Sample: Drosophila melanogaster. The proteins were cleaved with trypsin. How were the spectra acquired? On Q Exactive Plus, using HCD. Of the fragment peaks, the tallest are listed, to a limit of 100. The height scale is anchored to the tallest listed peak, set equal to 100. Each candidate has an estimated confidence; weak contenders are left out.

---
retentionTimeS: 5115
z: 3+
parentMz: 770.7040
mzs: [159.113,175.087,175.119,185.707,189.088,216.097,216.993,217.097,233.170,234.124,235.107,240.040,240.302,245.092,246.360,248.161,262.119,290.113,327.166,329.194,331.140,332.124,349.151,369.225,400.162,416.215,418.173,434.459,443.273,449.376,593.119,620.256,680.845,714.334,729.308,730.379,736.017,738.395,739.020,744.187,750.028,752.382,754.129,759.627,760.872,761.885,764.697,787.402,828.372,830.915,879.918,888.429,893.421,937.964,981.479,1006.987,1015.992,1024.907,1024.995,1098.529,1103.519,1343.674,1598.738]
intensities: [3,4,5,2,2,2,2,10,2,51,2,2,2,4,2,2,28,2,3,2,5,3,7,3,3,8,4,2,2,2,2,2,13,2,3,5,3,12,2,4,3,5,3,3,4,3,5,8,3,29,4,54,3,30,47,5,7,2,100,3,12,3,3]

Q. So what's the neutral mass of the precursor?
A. The value is 2309.090 Da, the product of (m/z − 1.00728) and 3.

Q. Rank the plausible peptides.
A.
1. NFSSVDSNVSSETQTTTRPPR (0.99)

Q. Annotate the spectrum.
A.
- 1024.995: y19++
- 888.429: y16++
- 234.124: a2
- 981.479: y18++
- 937.964: y17++
- 830.915: y15++
- 262.119: b2
- 680.845: y12++
- 217.097: FS-H2O internal
- 787.402: y14++
- 349.151: b3
- 1015.992: y19-H2O++
- 331.140: b3-H2O
- 764.697: parent-H2O+++
- 175.119: y1
- 730.379: y13++
- 245.092: b2-NH3
- 879.918: y16-NH3++
- 418.173: b4-H2O
- 1098.529: y20++
- 369.225: y3
- 332.124: b3-NH3
- 235.107: FS internal

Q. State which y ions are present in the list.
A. y1, y3, y12, y13, y14, y15, y16, y17, y18, y19 and y20.

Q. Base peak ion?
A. Identity of m/z 1024.995: y19++ - the last 19 residues (SSVDSNVSSETQTTTRPPR), charge 2+.

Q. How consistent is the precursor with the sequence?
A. Taking 770.7034 as the calculated m/z, the error equals +0.8 ppm.